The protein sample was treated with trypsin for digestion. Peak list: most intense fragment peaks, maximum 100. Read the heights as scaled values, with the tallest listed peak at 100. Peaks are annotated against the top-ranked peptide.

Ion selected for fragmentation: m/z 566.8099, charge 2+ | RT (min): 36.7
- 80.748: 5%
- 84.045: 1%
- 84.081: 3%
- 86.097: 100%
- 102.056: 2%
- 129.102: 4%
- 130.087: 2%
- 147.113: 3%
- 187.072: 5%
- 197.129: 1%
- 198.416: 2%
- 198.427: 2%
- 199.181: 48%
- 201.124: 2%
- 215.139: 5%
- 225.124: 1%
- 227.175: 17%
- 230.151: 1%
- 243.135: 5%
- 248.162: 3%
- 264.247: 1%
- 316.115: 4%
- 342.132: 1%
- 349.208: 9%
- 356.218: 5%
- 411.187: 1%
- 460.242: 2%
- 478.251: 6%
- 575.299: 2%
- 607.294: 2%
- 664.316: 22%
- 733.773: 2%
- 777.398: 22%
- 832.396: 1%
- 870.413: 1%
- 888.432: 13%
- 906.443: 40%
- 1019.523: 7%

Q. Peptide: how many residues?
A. 10 residues long.

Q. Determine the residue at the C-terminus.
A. Lysine (K)

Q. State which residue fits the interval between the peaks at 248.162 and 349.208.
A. The step is 101.046; threonine (T) has residue mass 101.048 and matches it.

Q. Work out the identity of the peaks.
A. 147.11 y1+ +K, 248.16 y2+ +T, 349.21 y3+ +T, 478.25 y4+ +E, 607.29 y5+ +E, 664.32 y6+ +G, 777.40 y7+ +L, 906.44 y8+ +E, 1019.52 y9+ +I, 227.18 b2+ +II, 356.22 b3+ +E, 129.10 y1-H2O+, 130.09 y1-NH3+, 230.15 y2-H2O+, 460.24 y4-H2O+, 888.43 y8-H2O+, 199.18 a2+, 187.07 internal GE, 215.14 internal IE-CO, 225.12 internal IE-H2O, 243.14 internal IE, 316.12 internal GEE, 84.05 immonium E-H2O, 84.08 immonium K-NH3, 86.10 immonium L/I, 102.06 immonium E

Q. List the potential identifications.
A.
1. IIELGEETTK - 99%

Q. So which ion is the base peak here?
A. The peak at m/z 86.097 is assigned to immonium L/I, which represents the immonium ion of leucine or isoleucine.

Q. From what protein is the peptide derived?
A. Protein disulfide-isomerase (G4LYC3), residues 312 to 321 (shared; other genes: 1).

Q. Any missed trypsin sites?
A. Missed sites: 0.